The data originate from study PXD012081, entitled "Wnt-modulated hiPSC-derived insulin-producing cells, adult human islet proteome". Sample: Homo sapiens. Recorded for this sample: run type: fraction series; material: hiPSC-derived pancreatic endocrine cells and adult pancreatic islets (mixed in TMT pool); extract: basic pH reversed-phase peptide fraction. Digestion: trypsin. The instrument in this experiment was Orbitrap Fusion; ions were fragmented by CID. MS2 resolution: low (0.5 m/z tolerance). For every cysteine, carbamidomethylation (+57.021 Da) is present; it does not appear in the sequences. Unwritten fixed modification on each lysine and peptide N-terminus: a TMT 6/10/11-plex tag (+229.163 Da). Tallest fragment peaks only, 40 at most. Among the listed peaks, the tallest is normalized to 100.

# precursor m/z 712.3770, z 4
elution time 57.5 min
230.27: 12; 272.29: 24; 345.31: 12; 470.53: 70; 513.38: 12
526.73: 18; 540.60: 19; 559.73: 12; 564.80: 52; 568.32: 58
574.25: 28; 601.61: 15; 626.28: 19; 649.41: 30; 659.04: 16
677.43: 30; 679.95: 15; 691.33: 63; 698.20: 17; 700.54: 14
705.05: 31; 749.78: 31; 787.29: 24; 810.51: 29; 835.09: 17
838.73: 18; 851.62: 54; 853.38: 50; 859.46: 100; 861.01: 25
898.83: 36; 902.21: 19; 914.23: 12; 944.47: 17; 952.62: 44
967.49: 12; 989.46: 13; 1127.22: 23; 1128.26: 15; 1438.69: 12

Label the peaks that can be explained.
272.29 (y2 +PR); 902.21 (y8); 1127.22 (y10 +PQ); 1438.69 (y13 +PLT); 898.83 (y14++ +K); 967.49 (y15++ +H); 835.09 (y20+++); 345.31 (b1 +D); 513.38 (b3 +PA); 626.28 (b4 +L); 914.23 (b6 +CQ); 526.73 (b7++ +H); 705.05 (b8++ +K); 540.60 (b10+++ +PL); 574.25 (b11+++ +T); 787.29 (b17+++); 859.46 (b19+++ +SE); 851.62 (b11-H2O++); 1128.26 (y10 13C)

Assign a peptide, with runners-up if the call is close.
DPALCQHKPLTPQGDELSEPR
Match confidence: almost certain, 99%
Other possibilities: none in contention

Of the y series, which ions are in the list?
y2, y8, y10, y13, y14, y15 and y20.

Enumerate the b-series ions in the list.
b1, b3, b4, b6, b7, b8, b10, b11, b17 and b19.

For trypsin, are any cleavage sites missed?
It has none.

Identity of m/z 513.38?
The peak at m/z 513.38 is the ion b3, which here means the first 3 residues (DPA), charge 1+.